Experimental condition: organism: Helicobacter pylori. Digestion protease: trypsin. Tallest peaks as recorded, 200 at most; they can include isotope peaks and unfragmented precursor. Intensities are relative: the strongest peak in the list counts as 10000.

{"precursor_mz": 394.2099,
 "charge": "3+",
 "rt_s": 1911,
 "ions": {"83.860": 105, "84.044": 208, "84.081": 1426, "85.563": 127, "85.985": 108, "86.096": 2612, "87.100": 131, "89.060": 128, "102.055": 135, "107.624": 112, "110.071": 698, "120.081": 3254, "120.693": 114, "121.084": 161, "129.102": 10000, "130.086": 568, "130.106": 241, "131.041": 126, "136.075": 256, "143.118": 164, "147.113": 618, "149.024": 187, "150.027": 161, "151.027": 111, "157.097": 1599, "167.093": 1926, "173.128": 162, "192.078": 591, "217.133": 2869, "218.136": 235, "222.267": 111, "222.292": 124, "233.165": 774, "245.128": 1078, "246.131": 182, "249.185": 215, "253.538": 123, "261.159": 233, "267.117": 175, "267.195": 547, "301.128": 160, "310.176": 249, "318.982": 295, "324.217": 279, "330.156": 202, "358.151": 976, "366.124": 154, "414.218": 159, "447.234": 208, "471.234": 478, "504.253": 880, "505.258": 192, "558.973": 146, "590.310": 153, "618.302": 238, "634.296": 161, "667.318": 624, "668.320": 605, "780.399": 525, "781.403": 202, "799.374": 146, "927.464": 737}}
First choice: GVPFLYH(cam)YK [medium, 75%]
Fragment matches: imm K-NH3 84.081, imm L/I 86.096, imm L/I isotope 87.100, imm H 110.071, imm F 120.081, imm F isotope 121.084, a2+ 129.102, y1-NH3+ 130.086, a2+ isotope 130.106, imm Y 136.075, y1+ 147.113, b2+ 157.097, internal PF-CO 217.133, internal PF-CO isotope 218.136, internal FL-CO 233.165, internal PF 245.128, internal PF isotope 246.131, internal FL 261.159, y2+ 310.176, internal YH(cam)-CO 330.156, internal YH(cam) 358.151, internal LYH(cam) 471.234, y3+ 504.253, y3+ isotope 505.258, internal FLYH(cam) 618.302, internal LYH(cam)Y 634.296, y4+ 667.318, y5+ 780.399, y5+ isotope 781.403, y6+ 927.464